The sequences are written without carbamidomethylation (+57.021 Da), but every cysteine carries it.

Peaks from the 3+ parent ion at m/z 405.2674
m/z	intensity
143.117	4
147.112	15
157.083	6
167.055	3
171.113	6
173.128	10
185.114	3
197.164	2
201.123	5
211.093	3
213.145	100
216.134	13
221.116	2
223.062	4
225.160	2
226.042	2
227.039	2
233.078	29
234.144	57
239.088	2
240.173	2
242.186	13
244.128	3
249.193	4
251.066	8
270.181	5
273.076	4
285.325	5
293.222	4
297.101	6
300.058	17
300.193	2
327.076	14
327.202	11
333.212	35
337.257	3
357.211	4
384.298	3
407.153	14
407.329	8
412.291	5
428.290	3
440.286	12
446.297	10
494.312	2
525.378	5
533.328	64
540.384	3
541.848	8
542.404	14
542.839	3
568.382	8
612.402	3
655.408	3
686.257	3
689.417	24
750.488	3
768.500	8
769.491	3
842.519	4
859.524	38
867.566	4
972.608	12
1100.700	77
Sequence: IKLGLK(fo)SLVSK (tentative); else IKLGIK(fo)SLVSK (tentative)
Precursor neutral mass: 1212.780 Da
Peaks accounted for (first sequence): 147.112 (y1); 234.144 (y2); 333.212 (y3); 446.297 (y4); 533.328 (y5); 689.417 (y6); 859.524 (y8); 972.608 (y9); 1100.700 (y10); 242.186 (b2); 412.291 (b4); 525.378 (b5); 768.500 (b7); 216.134 (y2-H2O); 428.290 (y4-H2O); 541.848 (y10-H2O++); 225.160 (b2-NH3); 337.257 (b3-H2O); 750.488 (b7-H2O); 384.298 (a4); 143.117 (int. LG-CO); 171.113 (int. LG); 173.128 (int. SL-CO); 201.123 (int. SL); 244.128 (int. K(fo)S); 270.181 (int. LK(fo)); 300.193 (int. SLV); 327.202 (int. GLK(fo)); 357.211 (int. LK(fo)S); 440.286 (int. LGLK(fo))

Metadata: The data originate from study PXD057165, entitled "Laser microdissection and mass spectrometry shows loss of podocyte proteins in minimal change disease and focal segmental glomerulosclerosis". Origin (species): Homo sapiens. Sample conditions: material: kidney glomeruli (laser-microdissected, FFPE biopsy); clinical group: membranous nephropathy. Proteolysis was carried out with trypsin. Instrument of acquisition: Q Exactive.